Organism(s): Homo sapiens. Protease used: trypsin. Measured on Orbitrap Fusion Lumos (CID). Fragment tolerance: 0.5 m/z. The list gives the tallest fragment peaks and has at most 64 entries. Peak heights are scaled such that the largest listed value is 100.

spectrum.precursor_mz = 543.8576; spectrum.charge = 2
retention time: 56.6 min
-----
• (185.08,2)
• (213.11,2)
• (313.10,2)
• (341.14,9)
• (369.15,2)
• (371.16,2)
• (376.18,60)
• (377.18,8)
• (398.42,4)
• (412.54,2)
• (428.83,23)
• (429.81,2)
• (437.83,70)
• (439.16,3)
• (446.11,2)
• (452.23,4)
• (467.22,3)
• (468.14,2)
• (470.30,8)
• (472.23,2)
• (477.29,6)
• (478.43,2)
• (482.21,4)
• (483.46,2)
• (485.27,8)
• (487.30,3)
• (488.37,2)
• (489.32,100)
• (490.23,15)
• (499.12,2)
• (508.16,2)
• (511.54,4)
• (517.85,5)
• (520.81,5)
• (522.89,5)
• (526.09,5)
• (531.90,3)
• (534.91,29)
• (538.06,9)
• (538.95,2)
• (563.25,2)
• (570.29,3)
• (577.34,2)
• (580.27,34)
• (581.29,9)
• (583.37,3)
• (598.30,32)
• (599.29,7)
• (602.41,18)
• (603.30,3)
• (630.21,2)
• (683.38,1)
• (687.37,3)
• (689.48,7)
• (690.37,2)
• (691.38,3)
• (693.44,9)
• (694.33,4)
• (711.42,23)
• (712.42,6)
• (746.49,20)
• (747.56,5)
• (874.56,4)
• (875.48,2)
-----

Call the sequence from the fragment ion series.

The neutral mass of the precursor (m/z 543.8576, 2+) is 1085.701 Da.

y ladder, starting at 19.018 for water plus a proton, read from the C-terminus:
y1 376.18: +357.16 = K(+229.16)
y2 489.32: +113.14 = L/I
y3 602.41: +113.09 = L/I
y4 689.48: +87.07 = S
y5 746.49: +57.01 = G
y6 874.56: +128.07 = Q
Beyond the last y ion, up to the whole peptide (MH+): 212.15 = a gap consistent with D + P, or L/I + V

b ladder from the N-terminus, baseline proton = 1.007:
b2 213.11: +212.10 = a gap consistent with D + P, or L/I + V
b3 341.14: +128.03 = Q
b5 485.27: +144.13 = a gap consistent with G + S
b6 598.30: +113.03 = L/I
b7 711.42: +113.12 = L/I
Spacing between the final b ion and MH+ minus water: 357.28 = K(+229.16)

These singly charged ions give only part of the sequence: {212.10}QGSLLK(tmt). L is written for L/I.

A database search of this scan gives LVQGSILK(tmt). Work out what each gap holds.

212.10: LV, 212.152 by calculation
Peptide mass: 1085.701 Da (calculated).

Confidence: 99%
Assigned peaks:
y1 376.18
y2 489.32
y3 602.41
y4 689.48
y5 746.49
y6 874.56
y6++ 437.83
y7++ 487.30
b2 213.11
b3 341.14
b5 485.27
b6 598.30
b7 711.42
y6-H2O++ 428.83
b5-H2O 467.22
b6-H2O 580.27
b7-H2O 693.44
a2 185.08
a6 570.29
precursor-H2O++ 534.91
y1 isotope 377.18
y2 isotope 490.23
b6 isotope 599.29
y3 isotope 603.30
y4 isotope 690.37
b7 isotope 712.42
y5 isotope 747.56
y6 isotope 875.48